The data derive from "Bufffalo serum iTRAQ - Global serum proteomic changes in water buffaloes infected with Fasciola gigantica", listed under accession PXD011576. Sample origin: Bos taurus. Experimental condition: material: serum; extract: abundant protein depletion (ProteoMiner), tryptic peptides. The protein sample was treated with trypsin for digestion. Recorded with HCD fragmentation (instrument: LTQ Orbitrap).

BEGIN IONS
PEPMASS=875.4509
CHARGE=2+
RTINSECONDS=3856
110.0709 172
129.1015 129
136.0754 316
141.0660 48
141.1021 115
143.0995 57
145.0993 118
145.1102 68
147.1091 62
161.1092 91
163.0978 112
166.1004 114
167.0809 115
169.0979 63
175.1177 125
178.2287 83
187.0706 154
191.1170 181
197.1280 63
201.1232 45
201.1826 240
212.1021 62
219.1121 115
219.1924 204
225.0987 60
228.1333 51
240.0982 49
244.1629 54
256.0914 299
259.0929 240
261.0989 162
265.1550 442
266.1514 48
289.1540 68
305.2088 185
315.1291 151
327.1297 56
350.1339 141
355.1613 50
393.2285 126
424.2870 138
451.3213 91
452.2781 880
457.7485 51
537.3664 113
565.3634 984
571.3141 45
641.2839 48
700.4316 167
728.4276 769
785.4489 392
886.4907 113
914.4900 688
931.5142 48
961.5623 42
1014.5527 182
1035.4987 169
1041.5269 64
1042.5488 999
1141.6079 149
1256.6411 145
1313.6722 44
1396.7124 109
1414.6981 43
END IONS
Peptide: (+304.21)-FLYGEQVDGTAFV
Probability: 99%
Modified residues: an iTRAQ 8-plex tag on the N-terminus; Chemical formula: C75[13C]7H120N17[15N]O24; Intensity explained: 65%; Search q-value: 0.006; Protein match: Complement C3 (C3, Q2UVX4)
Peak assignments: 136.08 is immonium Y, 187.07 is int(GE), 191.12 is int(AF-CO), 219.11 is int(AF), 228.13 is int(QV), 265.16 is y2, 315.13 is int(GEQ), 350.13 is int(YGE), 424.29 is a1, 452.28 is b1, 537.37 is a2, 565.36 is b2, 700.43 is a3, 728.43 is b3, 785.45 is b4, 886.49 is a5, 914.49 is b5, 1014.55 is a6, 1042.55 is b6, 1141.61 is b7, 1256.64 is b8, 1313.67 is b9, 1396.71 is b10-H2O, 1414.70 is b10